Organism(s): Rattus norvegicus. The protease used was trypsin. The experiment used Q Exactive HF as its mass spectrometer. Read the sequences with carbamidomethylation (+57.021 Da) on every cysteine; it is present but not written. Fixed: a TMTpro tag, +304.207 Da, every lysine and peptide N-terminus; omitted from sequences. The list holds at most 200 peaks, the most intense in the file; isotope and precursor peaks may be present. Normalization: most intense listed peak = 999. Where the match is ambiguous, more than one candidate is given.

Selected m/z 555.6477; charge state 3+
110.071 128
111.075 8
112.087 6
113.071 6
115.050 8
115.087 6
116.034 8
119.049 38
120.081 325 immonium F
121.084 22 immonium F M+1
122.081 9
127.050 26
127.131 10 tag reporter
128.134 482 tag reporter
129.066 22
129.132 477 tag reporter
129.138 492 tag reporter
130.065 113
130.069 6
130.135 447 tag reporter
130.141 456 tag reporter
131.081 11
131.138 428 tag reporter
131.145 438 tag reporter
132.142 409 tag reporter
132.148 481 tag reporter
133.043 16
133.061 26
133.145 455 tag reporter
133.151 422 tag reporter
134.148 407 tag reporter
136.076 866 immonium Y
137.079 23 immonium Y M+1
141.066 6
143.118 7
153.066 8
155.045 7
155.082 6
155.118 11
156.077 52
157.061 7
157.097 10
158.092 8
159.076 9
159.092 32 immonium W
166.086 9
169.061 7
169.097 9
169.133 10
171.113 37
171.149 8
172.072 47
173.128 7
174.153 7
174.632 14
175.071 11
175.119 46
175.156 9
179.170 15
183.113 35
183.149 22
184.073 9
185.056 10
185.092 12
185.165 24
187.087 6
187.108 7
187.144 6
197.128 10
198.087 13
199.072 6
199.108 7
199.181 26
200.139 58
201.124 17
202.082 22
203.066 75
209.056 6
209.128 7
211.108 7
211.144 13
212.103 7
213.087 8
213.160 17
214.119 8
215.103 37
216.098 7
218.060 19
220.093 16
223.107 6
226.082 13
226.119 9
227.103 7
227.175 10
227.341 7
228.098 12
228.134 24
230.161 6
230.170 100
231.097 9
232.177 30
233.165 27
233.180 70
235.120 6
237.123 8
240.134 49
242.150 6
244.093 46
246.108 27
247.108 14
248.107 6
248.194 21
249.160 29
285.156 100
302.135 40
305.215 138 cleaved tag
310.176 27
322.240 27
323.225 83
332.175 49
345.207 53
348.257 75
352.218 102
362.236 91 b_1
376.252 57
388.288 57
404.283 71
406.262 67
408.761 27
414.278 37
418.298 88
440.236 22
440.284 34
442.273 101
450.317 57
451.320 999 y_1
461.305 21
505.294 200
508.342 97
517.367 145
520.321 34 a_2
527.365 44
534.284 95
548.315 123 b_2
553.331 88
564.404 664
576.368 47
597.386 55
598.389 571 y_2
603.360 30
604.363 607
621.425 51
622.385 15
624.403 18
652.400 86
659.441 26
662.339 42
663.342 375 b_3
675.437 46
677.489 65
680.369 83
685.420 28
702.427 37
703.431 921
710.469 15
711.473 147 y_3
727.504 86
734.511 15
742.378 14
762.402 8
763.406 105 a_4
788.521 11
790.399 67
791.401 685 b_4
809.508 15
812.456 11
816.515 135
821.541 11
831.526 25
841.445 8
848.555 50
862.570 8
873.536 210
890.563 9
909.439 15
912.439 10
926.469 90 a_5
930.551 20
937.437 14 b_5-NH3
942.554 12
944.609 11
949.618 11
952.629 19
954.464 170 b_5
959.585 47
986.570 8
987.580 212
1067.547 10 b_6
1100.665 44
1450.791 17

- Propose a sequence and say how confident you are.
  GWDQYLFK - very strong, 99%

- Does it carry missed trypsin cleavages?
  The peptide contains none.

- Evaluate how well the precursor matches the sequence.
  That is an error of -0.4 ppm, since the calculated m/z is 555.6479.